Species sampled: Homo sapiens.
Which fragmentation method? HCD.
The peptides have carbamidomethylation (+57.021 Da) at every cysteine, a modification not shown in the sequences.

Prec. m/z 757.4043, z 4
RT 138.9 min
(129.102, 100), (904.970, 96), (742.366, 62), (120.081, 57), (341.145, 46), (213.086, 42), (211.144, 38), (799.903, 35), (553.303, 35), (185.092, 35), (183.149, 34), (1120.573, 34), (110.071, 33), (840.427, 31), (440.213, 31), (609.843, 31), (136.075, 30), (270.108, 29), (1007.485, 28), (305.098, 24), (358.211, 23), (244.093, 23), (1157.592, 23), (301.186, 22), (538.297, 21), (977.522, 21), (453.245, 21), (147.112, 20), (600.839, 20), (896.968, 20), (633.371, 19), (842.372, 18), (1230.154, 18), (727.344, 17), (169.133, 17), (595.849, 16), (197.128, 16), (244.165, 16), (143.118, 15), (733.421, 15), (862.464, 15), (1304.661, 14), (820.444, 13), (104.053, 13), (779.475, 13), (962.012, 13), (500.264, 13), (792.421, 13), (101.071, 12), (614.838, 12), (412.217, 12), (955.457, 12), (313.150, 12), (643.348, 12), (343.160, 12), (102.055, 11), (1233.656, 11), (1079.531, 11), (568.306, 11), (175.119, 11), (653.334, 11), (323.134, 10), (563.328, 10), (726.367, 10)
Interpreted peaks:
mz,ion
147.112,y1 +K
244.165,y2 +P
301.186,y3 +G
733.421,y7
862.464,y8 +E
500.264,y9^2 +H
1157.592,y11 +GT
1304.661,y12 +F
726.367,y13^2 +F
799.903,y14^2 +F
904.970,y16^2 +PI
1230.154,y22^2
820.444,y22^3
213.086,b2 +PD
270.108,b3 +G
341.145,b4 +A
440.213,b5 +V
568.306,b6 +K
553.303,b11^2
609.843,b12^2 +L
129.102,y1-H2O
358.211,y7-H2O^2
323.134,b4-H2O
600.839,b12-H2O^2
185.092,a2
313.150,a4
412.217,a5
183.149,internal LP-CO
211.144,internal LP
244.093,internal DGA
343.160,internal DGAV
538.297,internal PPTNK
102.055,imm. E
110.071,imm. H
120.081,imm. F
ID: PDGAVKPPTNKLPIFFFGTHETAFLGPK
Certainty: 90%
PTMs: none; Elemental formula: C145H216N34O37; Mass error: -6.1 ppm; Precursor neutral mass: 3025.588 Da; Stretches of unproven order: P1-D2, P7-K11, P13-I14, G18-T19, T22-L25